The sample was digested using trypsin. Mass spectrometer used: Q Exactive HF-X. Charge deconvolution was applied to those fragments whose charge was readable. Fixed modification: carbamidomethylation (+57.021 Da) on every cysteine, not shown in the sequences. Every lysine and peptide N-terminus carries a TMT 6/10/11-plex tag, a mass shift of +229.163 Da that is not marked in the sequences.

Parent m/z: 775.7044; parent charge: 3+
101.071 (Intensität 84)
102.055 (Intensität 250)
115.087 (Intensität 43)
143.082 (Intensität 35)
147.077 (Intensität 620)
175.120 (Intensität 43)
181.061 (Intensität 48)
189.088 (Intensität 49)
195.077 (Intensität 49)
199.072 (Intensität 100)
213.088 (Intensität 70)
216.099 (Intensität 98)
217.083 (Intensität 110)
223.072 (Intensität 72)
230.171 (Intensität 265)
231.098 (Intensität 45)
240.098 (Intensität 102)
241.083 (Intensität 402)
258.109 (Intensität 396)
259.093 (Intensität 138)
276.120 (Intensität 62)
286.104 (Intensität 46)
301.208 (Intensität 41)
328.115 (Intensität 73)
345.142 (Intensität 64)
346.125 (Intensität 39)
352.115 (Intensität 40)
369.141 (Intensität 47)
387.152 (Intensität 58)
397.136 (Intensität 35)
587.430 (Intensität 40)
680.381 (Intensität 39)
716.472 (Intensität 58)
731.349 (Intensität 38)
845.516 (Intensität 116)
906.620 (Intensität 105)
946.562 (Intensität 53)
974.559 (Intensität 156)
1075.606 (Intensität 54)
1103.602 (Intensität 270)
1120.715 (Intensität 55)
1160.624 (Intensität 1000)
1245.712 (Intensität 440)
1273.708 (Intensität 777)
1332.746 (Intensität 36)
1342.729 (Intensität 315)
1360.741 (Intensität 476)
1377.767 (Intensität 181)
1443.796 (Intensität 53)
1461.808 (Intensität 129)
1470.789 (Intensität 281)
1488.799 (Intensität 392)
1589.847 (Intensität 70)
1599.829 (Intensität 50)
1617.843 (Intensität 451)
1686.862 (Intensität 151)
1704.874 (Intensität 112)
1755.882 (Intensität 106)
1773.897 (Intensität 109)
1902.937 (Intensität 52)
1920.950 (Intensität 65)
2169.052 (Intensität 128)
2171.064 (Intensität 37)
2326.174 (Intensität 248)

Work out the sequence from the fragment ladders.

Precursor: m/z 775.7044; charge: 3+; neutral mass: 2324.091 Da.

Starting from a proton (1.007), the b series reads from the N-terminus:
b1 587.430: +586.423 = K(+229.16) with the terminal +229.16
b2 716.472: +129.042 = E
b3 845.516: +129.044 = E
b4 974.559: +129.043 = E
b5 1103.602: +129.043 = E
b6 1160.624: +57.022 = G
b7 1273.708: +113.084 = L/I
b8 1360.741: +87.033 = S
b9 1488.799: +128.058 = Q
b10 1617.843: +129.044 = E
b11 1704.874: +87.031 = S
b13 1920.950: +216.076 = possibly D + T, or E + S (order not shown)
Between the last b ion and the whole peptide (MH+ - H2O): 386.14 = residues left unassigned

That gives KEEEEGLSQES<216.076><386.14>; these steps do not settle the rest. L = Leu or Ile.

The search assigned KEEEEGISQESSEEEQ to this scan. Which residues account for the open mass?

The gap of 216.076 is SE, calculated 216.075.
The gap of 386.14 is EEQ, calculated 386.144.
The peptide's calculated mass is 2324.091 Da.

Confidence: 0.99
Peak annotations: 101.07 [immonium Q]; 102.06 [immonium E]; 147.08 [y1]; 189.09 [internal ES-CO]; 199.07 [internal ES-H2O]; 216.10 [internal SQ]; 217.08 [internal ES]; 230.17 [whole tag]; 258.11 [y2-H2O]; 259.09 [y2-NH3]; 276.12 [y2]; 328.12 [internal SEE-H2O]; 345.14 [internal SQE]; 346.13 [internal SEE]; 387.15 [y3-H2O]; 587.43 [b1]; 716.47 [b2]; 845.52 [b3]; 946.56 [a4]; 974.56 [b4]; 1075.61 [a5]; 1103.60 [b5]; 1160.62 [b6]; 1245.71 [a7]; 1273.71 [b7]; 1332.75 [a8]; 1342.73 [b8-H2O]; 1360.74 [b8]; 1470.79 [b9-H2O]; 1488.80 [b9]; 1589.85 [a10]; 1599.83 [b10-H2O]; 1617.84 [b10]; 1686.86 [b11-H2O]; 1704.87 [b11]; 1773.90 [b12-H2O]; 1902.94 [b13-H2O]; 1920.95 [b13]